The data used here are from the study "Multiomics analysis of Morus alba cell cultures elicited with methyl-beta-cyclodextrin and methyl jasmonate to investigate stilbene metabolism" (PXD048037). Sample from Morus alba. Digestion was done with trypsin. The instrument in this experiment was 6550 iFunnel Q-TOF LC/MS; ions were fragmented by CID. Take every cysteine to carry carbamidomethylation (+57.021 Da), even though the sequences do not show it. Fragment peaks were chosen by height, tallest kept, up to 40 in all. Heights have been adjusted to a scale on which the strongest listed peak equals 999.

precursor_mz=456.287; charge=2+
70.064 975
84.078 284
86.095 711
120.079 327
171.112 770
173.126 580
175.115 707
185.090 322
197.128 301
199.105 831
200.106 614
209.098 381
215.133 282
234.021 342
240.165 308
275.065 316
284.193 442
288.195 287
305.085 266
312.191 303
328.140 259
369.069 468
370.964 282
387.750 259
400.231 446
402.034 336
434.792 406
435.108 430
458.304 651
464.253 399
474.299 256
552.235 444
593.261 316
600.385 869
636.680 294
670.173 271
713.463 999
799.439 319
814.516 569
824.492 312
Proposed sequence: PTLAAGLIR
Confidence in the match: confident
Formula: C41H74N12O11 | Calculated mass: 910.5600 Da | Measured neutral mass: 910.559 Da | Stretches of unproven order: G6-R9
Assigned peaks:
70.064 975 Imm-P
84.078 284 unassigned
86.095 711 Imm-L/I
120.079 327 unassigned
171.112 770 a2
173.126 580 unassigned
175.115 707 unassigned
185.090 322 unassigned
197.128 301 unassigned
199.105 831 b2
200.106 614 unassigned
209.098 381 unassigned
215.133 282 unassigned
234.021 342 unassigned
240.165 308 unassigned
275.065 316 unassigned
284.193 442 a3
288.195 287 unassigned
305.085 266 unassigned
312.191 303 b3
328.140 259 unassigned
369.069 468 unassigned
370.964 282 unassigned
387.750 259 unassigned
400.231 446 unassigned
402.034 336 unassigned
434.792 406 unassigned
435.108 430 unassigned
458.304 651 y4
464.253 399 unassigned
474.299 256 unassigned
552.235 444 unassigned
593.261 316 unassigned
600.385 869 y6
636.680 294 unassigned
670.173 271 unassigned
713.463 999 y7
799.439 319 unassigned
814.516 569 y8
824.492 312 unassigned